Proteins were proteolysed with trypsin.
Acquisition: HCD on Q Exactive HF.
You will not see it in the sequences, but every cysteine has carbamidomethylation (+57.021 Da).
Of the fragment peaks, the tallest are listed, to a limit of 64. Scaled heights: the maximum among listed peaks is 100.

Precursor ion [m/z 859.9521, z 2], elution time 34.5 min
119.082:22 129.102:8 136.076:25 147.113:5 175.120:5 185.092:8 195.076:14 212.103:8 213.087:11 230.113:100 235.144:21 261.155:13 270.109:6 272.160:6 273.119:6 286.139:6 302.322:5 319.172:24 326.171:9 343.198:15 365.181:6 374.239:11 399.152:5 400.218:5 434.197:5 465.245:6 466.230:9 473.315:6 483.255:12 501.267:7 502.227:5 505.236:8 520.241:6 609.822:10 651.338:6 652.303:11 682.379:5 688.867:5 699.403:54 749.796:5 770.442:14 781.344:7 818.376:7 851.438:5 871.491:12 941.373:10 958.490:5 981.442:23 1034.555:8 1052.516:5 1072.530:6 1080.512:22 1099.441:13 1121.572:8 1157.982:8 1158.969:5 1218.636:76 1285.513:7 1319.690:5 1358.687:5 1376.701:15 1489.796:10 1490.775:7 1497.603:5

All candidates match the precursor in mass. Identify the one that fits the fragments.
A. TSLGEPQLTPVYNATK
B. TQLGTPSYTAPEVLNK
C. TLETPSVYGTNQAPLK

B; TQLGTPSYTAPEVLNK. Looking at matched b and y ions, we get 1 for A, 18 for B and 1 for C.

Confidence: very high, 99%
What each peak is: y1-H2O+ (129.10), immonium Y (136.08), y1+ (147.11), internal-PS (185.09), b2-H2O+ (212.10), b2-NH3+ (213.09), b2+ (230.11), y2+ (261.16), internal-LGT (272.16), internal-TPS (286.14), b3-NH3+ (326.17), b3+ (343.20), y3+ (374.24), b4+ (400.22), y4+ (473.32), b5-H2O+ (483.26), b5+ (501.27), internal-PSYTA (520.24), y11++ (609.82), y12-H2O++ (651.34), y6-NH3+ (682.38), y6+ (699.40), y7+ (770.44), precursor-NH3++ (851.44), y8+ (871.49), y9+ (1034.56), y10+ (1121.57), y11+ (1218.64), y12+ (1319.69), y13-H2O+ (1358.69), y13+ (1376.70), y14+ (1489.80)
Looks chimeric with: YVGNFRDEVPDGEGTCEFADGSR, 3+, precursor 859.70. Ions: y1+ (175.12), y3+ (319.17), y4+ (434.20), y5+ (505.24), y6+ (652.30), y7+ (781.34), y8+ (941.37), b8+ (981.44), b9+ (1080.51), y10+ (1099.44), y12+ (1285.51)